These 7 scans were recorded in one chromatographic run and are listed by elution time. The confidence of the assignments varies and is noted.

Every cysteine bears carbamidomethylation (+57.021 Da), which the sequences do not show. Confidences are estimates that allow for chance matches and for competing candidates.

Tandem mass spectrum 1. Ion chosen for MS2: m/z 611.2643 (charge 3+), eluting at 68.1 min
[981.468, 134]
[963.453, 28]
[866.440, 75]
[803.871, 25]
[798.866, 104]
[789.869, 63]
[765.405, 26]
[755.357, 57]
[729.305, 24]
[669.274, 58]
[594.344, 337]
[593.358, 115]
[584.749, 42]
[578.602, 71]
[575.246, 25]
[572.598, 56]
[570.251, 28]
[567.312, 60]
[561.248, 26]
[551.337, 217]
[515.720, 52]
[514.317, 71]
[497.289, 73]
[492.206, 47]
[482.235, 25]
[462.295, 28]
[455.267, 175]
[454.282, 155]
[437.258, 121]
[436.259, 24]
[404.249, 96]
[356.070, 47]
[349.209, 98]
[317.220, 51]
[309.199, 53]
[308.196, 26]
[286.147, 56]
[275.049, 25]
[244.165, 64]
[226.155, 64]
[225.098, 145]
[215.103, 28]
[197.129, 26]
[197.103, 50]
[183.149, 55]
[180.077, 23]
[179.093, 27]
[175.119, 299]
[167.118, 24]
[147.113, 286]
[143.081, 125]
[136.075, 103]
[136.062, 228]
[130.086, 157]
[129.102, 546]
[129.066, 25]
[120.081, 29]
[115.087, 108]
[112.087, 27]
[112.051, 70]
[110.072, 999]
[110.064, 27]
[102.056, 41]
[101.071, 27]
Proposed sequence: HSGSDRSSFS(ph)HYSGLK
Estimated probability: 0.30
Alternatives: HSGSDRSS(ph)FSHYSGLK 0.25; HSGSDRS(ph)SFSHYSGLK 0.15; HSGS(ph)DRSSFSHYSGLK 0.15
Too few site-determining ions to place the modification firmly.
Fragment matches (first sequence):
[981.468, 134] = ?
[963.453, 28] = ?
[866.440, 75] = ?
[803.871, 25] = ?
[798.866, 104] = y15-H3PO4++
[789.869, 63] = ?
[765.405, 26] = ?
[755.357, 57] = y14-H3PO4++
[729.305, 24] = ?
[669.274, 58] = ?
[594.344, 337] = ?
[593.358, 115] = ?
[584.749, 42] = ?
[578.602, 71] = precursor-H3PO4+++
[575.246, 25] = ?
[572.598, 56] = ?
[570.251, 28] = ?
[567.312, 60] = y5
[561.248, 26] = ?
[551.337, 217] = ?
[515.720, 52] = b10-H3PO4++
[514.317, 71] = ?
[497.289, 73] = ?
[492.206, 47] = ?
[482.235, 25] = ?
[462.295, 28] = ?
[455.267, 175] = ?
[454.282, 155] = ?
[437.258, 121] = ?
[436.259, 24] = ?
[404.249, 96] = y4
[356.070, 47] = ?
[349.209, 98] = ?
[317.220, 51] = y3
[309.199, 53] = ?
[308.196, 26] = ?
[286.147, 56] = ?
[275.049, 25] = ?
[244.165, 64] = ?
[226.155, 64] = ?
[225.098, 145] = b2
[215.103, 28] = ?
[197.129, 26] = ?
[197.103, 50] = a2
[183.149, 55] = ?
[180.077, 23] = ?
[179.093, 27] = ?
[175.119, 299] = ?
[167.118, 24] = ?
[147.113, 286] = y1
[143.081, 125] = ?
[136.075, 103] = imm. Y
[136.062, 228] = ?
[130.086, 157] = y1-NH3
[129.102, 546] = y1-H2O
[129.066, 25] = ?
[120.081, 29] = imm. F
[115.087, 108] = ?
[112.087, 27] = imm. R-NH3
[112.051, 70] = ?
[110.072, 999] = imm. H
[110.064, 27] = ?
[102.056, 41] = ?
[101.071, 27] = ?

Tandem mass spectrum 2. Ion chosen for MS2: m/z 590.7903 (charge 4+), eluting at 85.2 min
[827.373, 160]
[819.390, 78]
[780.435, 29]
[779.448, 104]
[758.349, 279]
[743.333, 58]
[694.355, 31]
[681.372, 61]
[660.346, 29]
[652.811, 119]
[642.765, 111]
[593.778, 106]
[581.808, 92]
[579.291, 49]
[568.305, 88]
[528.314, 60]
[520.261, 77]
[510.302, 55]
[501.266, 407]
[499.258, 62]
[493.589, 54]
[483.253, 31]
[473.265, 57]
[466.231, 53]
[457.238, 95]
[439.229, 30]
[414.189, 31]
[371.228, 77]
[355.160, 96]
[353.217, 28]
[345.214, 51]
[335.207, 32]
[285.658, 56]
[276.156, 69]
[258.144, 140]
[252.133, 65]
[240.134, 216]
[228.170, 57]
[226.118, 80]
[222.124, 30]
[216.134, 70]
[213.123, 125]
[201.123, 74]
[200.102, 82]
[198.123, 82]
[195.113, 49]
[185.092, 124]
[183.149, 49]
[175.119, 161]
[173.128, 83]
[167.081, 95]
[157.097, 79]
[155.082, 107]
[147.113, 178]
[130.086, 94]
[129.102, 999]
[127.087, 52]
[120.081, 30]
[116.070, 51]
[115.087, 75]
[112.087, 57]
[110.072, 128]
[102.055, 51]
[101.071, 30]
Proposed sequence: VKAQTPPGPSLSGSKS(ph)PCPQEK
Estimated probability: 0.85
Calculated monoisotopic mass: 2359.1243 Da | Explained intensity: 50% | Cleavages seen: 8 of 21
Fragment matches:
[827.373, 160] = y7-H3PO4
[819.390, 78] = ?
[780.435, 29] = ?
[779.448, 104] = b8
[758.349, 279] = y6
[743.333, 58] = ?
[694.355, 31] = ?
[681.372, 61] = ?
[660.346, 29] = ?
[652.811, 119] = ?
[642.765, 111] = y11++
[593.778, 106] = y11-H3PO4++
[581.808, 92] = ?
[579.291, 49] = ?
[568.305, 88] = ?
[528.314, 60] = b5
[520.261, 77] = ?
[510.302, 55] = b5-H2O
[501.266, 407] = y4
[499.258, 62] = ?
[493.589, 54] = ?
[483.253, 31] = y4-H2O
[473.265, 57] = b10-H2O++
[466.231, 53] = ?
[457.238, 95] = ?
[439.229, 30] = ?
[414.189, 31] = y7-H3PO4++
[371.228, 77] = ?
[355.160, 96] = internal-PQE
[353.217, 28] = ?
[345.214, 51] = ?
[335.207, 32] = ?
[285.658, 56] = ?
[276.156, 69] = y2
[258.144, 140] = y2-H2O
[252.133, 65] = internal-PPG
[240.134, 216] = ?
[228.170, 57] = b2
[226.118, 80] = ?
[222.124, 30] = ?
[216.134, 70] = ?
[213.123, 125] = ?
[201.123, 74] = ?
[200.102, 82] = ?
[198.123, 82] = ?
[195.113, 49] = ?
[185.092, 124] = ?
[183.149, 49] = ?
[175.119, 161] = ?
[173.128, 83] = ?
[167.081, 95] = ?
[157.097, 79] = ?
[155.082, 107] = ?
[147.113, 178] = y1
[130.086, 94] = y1-NH3
[129.102, 999] = y1-H2O
[127.087, 52] = ?
[120.081, 30] = ?
[116.070, 51] = ?
[115.087, 75] = ?
[112.087, 57] = ?
[110.072, 128] = ?
[102.055, 51] = imm. E
[101.071, 30] = imm. Q

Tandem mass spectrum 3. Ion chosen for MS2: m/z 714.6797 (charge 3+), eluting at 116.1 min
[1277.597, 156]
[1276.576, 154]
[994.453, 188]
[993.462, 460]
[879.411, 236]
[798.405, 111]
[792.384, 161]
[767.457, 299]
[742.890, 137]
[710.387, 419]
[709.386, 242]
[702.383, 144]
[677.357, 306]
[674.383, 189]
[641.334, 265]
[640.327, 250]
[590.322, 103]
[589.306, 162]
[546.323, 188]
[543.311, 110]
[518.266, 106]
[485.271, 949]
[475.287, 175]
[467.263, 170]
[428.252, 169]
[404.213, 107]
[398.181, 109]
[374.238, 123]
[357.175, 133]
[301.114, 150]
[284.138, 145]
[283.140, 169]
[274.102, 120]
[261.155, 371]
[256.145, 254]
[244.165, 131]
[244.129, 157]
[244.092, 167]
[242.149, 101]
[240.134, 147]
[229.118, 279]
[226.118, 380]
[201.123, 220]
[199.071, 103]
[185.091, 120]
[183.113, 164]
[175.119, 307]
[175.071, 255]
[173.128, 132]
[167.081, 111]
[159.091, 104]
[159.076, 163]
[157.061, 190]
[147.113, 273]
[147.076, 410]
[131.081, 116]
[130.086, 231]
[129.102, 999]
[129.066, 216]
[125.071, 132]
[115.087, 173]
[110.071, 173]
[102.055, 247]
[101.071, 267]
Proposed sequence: SSSGLQSSRSNPS(ph)IQATLNK
Estimated probability: 0.50
Alternatives: SSSGLQSSRS(ph)NPSIQATLNK 0.15; SSSGLQS(ph)SRSNPSIQATLNK 0.15; SSSGLQSS(ph)RSNPSIQATLNK 0.10
Too few site-determining ions to place the modification firmly.
Fragment matches (first sequence):
[1277.597, 156] = ?
[1276.576, 154] = ?
[994.453, 188] = ?
[993.462, 460] = ?
[879.411, 236] = ?
[798.405, 111] = ?
[792.384, 161] = ?
[767.457, 299] = ?
[742.890, 137] = y14-H3PO4++
[710.387, 419] = ?
[709.386, 242] = ?
[702.383, 144] = ?
[677.357, 306] = ?
[674.383, 189] = y6
[641.334, 265] = ?
[640.327, 250] = ?
[590.322, 103] = ?
[589.306, 162] = ?
[546.323, 188] = y5
[543.311, 110] = ?
[518.266, 106] = ?
[485.271, 949] = ?
[475.287, 175] = y4
[467.263, 170] = ?
[428.252, 169] = ?
[404.213, 107] = ?
[398.181, 109] = ?
[374.238, 123] = y3
[357.175, 133] = ?
[301.114, 150] = b4-H2O
[284.138, 145] = ?
[283.140, 169] = ?
[274.102, 120] = ?
[261.155, 371] = y2
[256.145, 254] = ?
[244.165, 131] = ?
[244.129, 157] = y2-NH3
[244.092, 167] = b3-H2O
[242.149, 101] = ?
[240.134, 147] = ?
[229.118, 279] = ?
[226.118, 380] = ?
[201.123, 220] = ?
[199.071, 103] = ?
[185.091, 120] = ?
[183.113, 164] = ?
[175.119, 307] = ?
[175.071, 255] = b2
[173.128, 132] = ?
[167.081, 111] = ?
[159.091, 104] = ?
[159.076, 163] = ?
[157.061, 190] = b2-H2O
[147.113, 273] = y1
[147.076, 410] = a2
[131.081, 116] = y2++
[130.086, 231] = y1-NH3
[129.102, 999] = y1-H2O
[129.066, 216] = ?
[125.071, 132] = ?
[115.087, 173] = ?
[110.071, 173] = ?
[102.055, 247] = ?
[101.071, 267] = imm. Q

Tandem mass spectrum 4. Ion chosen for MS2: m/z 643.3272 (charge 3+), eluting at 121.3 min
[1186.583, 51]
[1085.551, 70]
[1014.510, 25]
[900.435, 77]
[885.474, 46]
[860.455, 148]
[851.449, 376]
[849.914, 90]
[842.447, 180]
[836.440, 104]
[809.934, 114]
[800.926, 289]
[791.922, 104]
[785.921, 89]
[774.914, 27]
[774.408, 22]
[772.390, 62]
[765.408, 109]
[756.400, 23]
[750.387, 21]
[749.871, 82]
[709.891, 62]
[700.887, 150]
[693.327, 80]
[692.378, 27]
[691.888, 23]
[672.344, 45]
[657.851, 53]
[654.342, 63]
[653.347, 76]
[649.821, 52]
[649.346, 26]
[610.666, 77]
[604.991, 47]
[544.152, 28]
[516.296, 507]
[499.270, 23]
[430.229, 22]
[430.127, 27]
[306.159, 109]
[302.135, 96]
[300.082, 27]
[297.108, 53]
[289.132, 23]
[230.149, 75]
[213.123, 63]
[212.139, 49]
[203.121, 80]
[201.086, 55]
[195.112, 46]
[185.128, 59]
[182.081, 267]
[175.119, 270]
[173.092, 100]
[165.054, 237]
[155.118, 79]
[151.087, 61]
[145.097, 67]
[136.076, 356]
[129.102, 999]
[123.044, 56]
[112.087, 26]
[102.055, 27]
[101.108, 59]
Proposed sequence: KTAEISSTALRSS(ph)PIMR
Estimated probability: 0.80
Alternatives: KTAEISSTALRS(ph)SPIMR 0.15
Too few site-determining ions to place the modification firmly.
Fragment matches (first sequence):
[1186.583, 51] = ?
[1085.551, 70] = ?
[1014.510, 25] = ?
[900.435, 77] = y16++
[885.474, 46] = ?
[860.455, 148] = ?
[851.449, 376] = y16-H3PO4++
[849.914, 90] = y15++
[842.447, 180] = ?
[836.440, 104] = ?
[809.934, 114] = ?
[800.926, 289] = y15-H3PO4++
[791.922, 104] = ?
[785.921, 89] = ?
[774.914, 27] = ?
[774.408, 22] = ?
[772.390, 62] = ?
[765.408, 109] = y14-H3PO4++
[756.400, 23] = ?
[750.387, 21] = ?
[749.871, 82] = y13++
[709.891, 62] = ?
[700.887, 150] = y13-H3PO4++
[693.327, 80] = y12++
[692.378, 27] = ?
[691.888, 23] = ?
[672.344, 45] = y6-H3PO4
[657.851, 53] = b13-H3PO4++
[654.342, 63] = ?
[653.347, 76] = ?
[649.821, 52] = y11++
[649.346, 26] = ?
[610.666, 77] = precursor-H3PO4+++
[604.991, 47] = ?
[544.152, 28] = ?
[516.296, 507] = y4
[499.270, 23] = y4-NH3
[430.229, 22] = b4
[430.127, 27] = ?
[306.159, 109] = y2
[302.135, 96] = internal-TAE
[300.082, 27] = ?
[297.108, 53] = ?
[289.132, 23] = y2-NH3
[230.149, 75] = b2
[213.123, 63] = b2-NH3
[212.139, 49] = b2-H2O
[203.121, 80] = ?
[201.086, 55] = ?
[195.112, 46] = ?
[185.128, 59] = ?
[182.081, 267] = ?
[175.119, 270] = y1
[173.092, 100] = ?
[165.054, 237] = ?
[155.118, 79] = ?
[151.087, 61] = ?
[145.097, 67] = ?
[136.076, 356] = ?
[129.102, 999] = ?
[123.044, 56] = ?
[112.087, 26] = imm. R-NH3
[102.055, 27] = imm. E
[101.108, 59] = a1

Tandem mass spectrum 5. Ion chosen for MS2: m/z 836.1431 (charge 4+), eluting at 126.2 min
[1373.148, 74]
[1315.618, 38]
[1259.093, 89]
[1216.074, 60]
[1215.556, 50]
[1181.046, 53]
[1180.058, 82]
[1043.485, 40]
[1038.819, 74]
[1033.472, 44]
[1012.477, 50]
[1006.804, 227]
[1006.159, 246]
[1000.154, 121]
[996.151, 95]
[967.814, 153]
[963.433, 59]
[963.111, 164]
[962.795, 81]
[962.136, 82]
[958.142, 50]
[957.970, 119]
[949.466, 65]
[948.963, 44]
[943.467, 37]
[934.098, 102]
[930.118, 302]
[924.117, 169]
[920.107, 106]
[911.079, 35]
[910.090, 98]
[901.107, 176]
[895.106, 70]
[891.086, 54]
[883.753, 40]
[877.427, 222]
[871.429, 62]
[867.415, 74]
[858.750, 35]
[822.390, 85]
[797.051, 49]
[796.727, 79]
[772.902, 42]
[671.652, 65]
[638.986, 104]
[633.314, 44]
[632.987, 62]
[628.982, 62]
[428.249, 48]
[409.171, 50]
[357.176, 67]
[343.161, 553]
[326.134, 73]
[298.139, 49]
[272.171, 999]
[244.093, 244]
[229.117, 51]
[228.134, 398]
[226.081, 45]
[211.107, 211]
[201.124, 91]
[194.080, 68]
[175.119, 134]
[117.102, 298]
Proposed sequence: VQDLSAGGQGSLTDSGPERRPEGPGAQAPSS(ph)PR
Estimated probability: 0.80
Alternatives: VQDLSAGGQGSLTDSGPERRPEGPGAQAPS(ph)SPR 0.10
Too few site-determining ions to place the modification firmly.
Fragment matches (first sequence):
[1373.148, 74] = ?
[1315.618, 38] = b27-H2O++
[1259.093, 89] = ?
[1216.074, 60] = b25-H2O++
[1215.556, 50] = ?
[1181.046, 53] = ?
[1180.058, 82] = ?
[1043.485, 40] = ?
[1038.819, 74] = y31+++
[1033.472, 44] = ?
[1012.477, 50] = ?
[1006.804, 227] = ?
[1006.159, 246] = ?
[1000.154, 121] = ?
[996.151, 95] = ?
[967.814, 153] = ?
[963.433, 59] = y18++
[963.111, 164] = ?
[962.795, 81] = y29+++
[962.136, 82] = ?
[958.142, 50] = ?
[957.970, 119] = y19-H3PO4++
[949.466, 65] = ?
[948.963, 44] = ?
[943.467, 37] = ?
[934.098, 102] = ?
[930.118, 302] = ?
[924.117, 169] = ?
[920.107, 106] = ?
[911.079, 35] = ?
[910.090, 98] = y27+++
[901.107, 176] = ?
[895.106, 70] = ?
[891.086, 54] = y26+++
[883.753, 40] = ?
[877.427, 222] = y16-H2O++
[871.429, 62] = ?
[867.415, 74] = ?
[858.750, 35] = ?
[822.390, 85] = ?
[797.051, 49] = ?
[796.727, 79] = ?
[772.902, 42] = y15-H3PO4++
[671.652, 65] = y19+++
[638.986, 104] = ?
[633.314, 44] = ?
[632.987, 62] = ?
[628.982, 62] = ?
[428.249, 48] = ?
[409.171, 50] = ?
[357.176, 67] = internal-QDL
[343.161, 553] = b3
[326.134, 73] = b3-NH3
[298.139, 49] = ?
[272.171, 999] = y2
[244.093, 244] = internal-QD
[229.117, 51] = internal-DL
[228.134, 398] = b2
[226.081, 45] = ?
[211.107, 211] = b2-NH3
[201.124, 91] = internal-LS
[194.080, 68] = ?
[175.119, 134] = y1
[117.102, 298] = ?

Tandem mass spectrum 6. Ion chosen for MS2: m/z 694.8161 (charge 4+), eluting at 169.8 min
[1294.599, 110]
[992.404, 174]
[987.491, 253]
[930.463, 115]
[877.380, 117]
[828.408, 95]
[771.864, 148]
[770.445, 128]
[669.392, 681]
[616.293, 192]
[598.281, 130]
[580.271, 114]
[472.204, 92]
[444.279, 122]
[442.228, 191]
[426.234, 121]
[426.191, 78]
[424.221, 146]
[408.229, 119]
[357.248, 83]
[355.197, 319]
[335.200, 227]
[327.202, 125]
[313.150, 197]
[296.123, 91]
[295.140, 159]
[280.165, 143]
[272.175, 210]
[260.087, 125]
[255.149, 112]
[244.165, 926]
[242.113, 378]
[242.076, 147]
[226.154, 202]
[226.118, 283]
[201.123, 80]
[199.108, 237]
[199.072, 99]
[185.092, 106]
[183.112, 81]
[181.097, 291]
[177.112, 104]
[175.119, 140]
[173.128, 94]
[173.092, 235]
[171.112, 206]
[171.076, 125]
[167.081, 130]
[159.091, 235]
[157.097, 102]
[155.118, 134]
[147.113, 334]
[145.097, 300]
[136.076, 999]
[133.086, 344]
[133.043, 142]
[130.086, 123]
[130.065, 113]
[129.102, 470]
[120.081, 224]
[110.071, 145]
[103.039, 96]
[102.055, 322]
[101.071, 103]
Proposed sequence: TASISSS(ph)PSEGTPTVGSYGCTPQSLPK
Estimated probability: 0.35
Alternatives: TAS(ph)ISSSPSEGTPTVGSYGCTPQSLPK 0.20; TASISSSPSEGT(ph)PTVGSYGCTPQSLPK 0.15; TASISS(ph)SPSEGTPTVGSYGCTPQSLPK 0.05
Too few site-determining ions to place the modification firmly.
Fragment matches (first sequence):
[1294.599, 110] = y12
[992.404, 174] = ?
[987.491, 253] = y9
[930.463, 115] = y8
[877.380, 117] = ?
[828.408, 95] = ?
[771.864, 148] = ?
[770.445, 128] = y7
[669.392, 681] = y6
[616.293, 192] = b7-H3PO4
[598.281, 130] = ?
[580.271, 114] = ?
[472.204, 92] = internal-PSEGT
[444.279, 122] = y4
[442.228, 191] = b5-H2O
[426.234, 121] = internal-PQSL
[426.191, 78] = ?
[424.221, 146] = ?
[408.229, 119] = ?
[357.248, 83] = y3
[355.197, 319] = b4-H2O
[335.200, 227] = y6++
[327.202, 125] = ?
[313.150, 197] = internal-PQS
[296.123, 91] = ?
[295.140, 159] = internal-PQS-H2O
[280.165, 143] = ?
[272.175, 210] = ?
[260.087, 125] = ?
[255.149, 112] = ?
[244.165, 926] = y2
[242.113, 378] = b3-H2O
[242.076, 147] = ?
[226.154, 202] = y2-H2O
[226.118, 283] = internal-PQ
[201.123, 80] = internal-SI
[199.108, 237] = internal-TP
[199.072, 99] = ?
[185.092, 106] = internal-PS
[183.112, 81] = internal-SI-H2O
[181.097, 291] = internal-TP-H2O
[177.112, 104] = ?
[175.119, 140] = ?
[173.128, 94] = internal-SI-CO
[173.092, 235] = b2
[171.112, 206] = internal-TP-CO
[171.076, 125] = ?
[167.081, 130] = internal-PS-H2O
[159.091, 235] = ?
[157.097, 102] = internal-VG
[155.118, 134] = ?
[147.113, 334] = y1
[145.097, 300] = a2
[136.076, 999] = imm. Y
[133.086, 344] = ?
[133.043, 142] = imm. C(cam)
[130.086, 123] = y1-NH3
[130.065, 113] = ?
[129.102, 470] = y1-H2O
[120.081, 224] = ?
[110.071, 145] = ?
[103.039, 96] = ?
[102.055, 322] = imm. E
[101.071, 103] = imm. Q

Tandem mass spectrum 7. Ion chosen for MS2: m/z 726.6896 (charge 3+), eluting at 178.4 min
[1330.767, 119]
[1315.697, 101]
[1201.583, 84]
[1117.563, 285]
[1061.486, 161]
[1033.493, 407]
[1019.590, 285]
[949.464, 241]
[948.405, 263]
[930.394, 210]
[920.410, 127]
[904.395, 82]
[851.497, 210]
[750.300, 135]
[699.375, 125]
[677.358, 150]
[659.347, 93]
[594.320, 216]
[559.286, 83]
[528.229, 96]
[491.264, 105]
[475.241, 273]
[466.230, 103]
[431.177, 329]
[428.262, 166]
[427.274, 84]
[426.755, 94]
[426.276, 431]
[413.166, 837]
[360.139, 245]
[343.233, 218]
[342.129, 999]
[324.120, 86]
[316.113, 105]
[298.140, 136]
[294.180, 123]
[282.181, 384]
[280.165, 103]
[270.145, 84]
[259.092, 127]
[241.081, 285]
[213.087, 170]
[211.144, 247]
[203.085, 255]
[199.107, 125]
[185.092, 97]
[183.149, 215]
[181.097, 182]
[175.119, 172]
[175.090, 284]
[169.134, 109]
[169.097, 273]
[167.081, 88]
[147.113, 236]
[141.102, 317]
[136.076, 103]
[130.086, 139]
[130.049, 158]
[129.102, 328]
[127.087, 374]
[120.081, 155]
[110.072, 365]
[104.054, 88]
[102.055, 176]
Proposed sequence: S(ph)ETAPLAPTIPAPAEKT(ph)PVK
Estimated probability: 0.65
Alternatives: SET(ph)APLAPTIPAPAEKT(ph)PVK 0.20
Too few site-determining ions to place the modification firmly.
Fragment matches (first sequence):
[1330.767, 119] = y13-H3PO4
[1315.697, 101] = ?
[1201.583, 84] = ?
[1117.563, 285] = y10
[1061.486, 161] = b10
[1033.493, 407] = a10
[1019.590, 285] = y10-H3PO4
[949.464, 241] = y8
[948.405, 263] = b9
[930.394, 210] = b9-H2O
[920.410, 127] = a9
[904.395, 82] = ?
[851.497, 210] = y8-H3PO4
[750.300, 135] = b7
[699.375, 125] = ?
[677.358, 150] = ?
[659.347, 93] = ?
[594.320, 216] = y17+++
[559.286, 83] = y10++
[528.229, 96] = ?
[491.264, 105] = ?
[475.241, 273] = y8++
[466.230, 103] = y8-H2O++
[431.177, 329] = ?
[428.262, 166] = ?
[427.274, 84] = ?
[426.755, 94] = ?
[426.276, 431] = ?
[413.166, 837] = ?
[360.139, 245] = ?
[343.233, 218] = y3
[342.129, 999] = ?
[324.120, 86] = ?
[316.113, 105] = ?
[298.140, 136] = internal-PAE
[294.180, 123] = ?
[282.181, 384] = internal-APL
[280.165, 103] = ?
[270.145, 84] = internal-TAP
[259.092, 127] = ?
[241.081, 285] = ?
[213.087, 170] = ?
[211.144, 247] = ?
[203.085, 255] = ?
[199.107, 125] = ?
[185.092, 97] = ?
[183.149, 215] = ?
[181.097, 182] = ?
[175.119, 172] = ?
[175.090, 284] = ?
[169.134, 109] = ?
[169.097, 273] = ?
[167.081, 88] = ?
[147.113, 236] = y1
[141.102, 317] = ?
[136.076, 103] = ?
[130.086, 139] = y1-NH3
[130.049, 158] = ?
[129.102, 328] = y1-H2O
[127.087, 374] = ?
[120.081, 155] = ?
[110.072, 365] = ?
[104.054, 88] = ?
[102.055, 176] = imm. E

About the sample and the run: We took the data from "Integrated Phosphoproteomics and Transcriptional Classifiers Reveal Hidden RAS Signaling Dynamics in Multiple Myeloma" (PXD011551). The sample was obtained from Homo sapiens. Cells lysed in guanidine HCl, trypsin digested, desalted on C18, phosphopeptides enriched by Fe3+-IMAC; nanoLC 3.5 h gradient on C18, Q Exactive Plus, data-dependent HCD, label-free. Sample conditions: health: multiple myeloma; strain: AMO-1; extract: phosphopeptide enrichment (Fe3+-IMAC). The proteins had been digested by trypsin. MS instrument: Q Exactive Plus | fragmentation: HCD.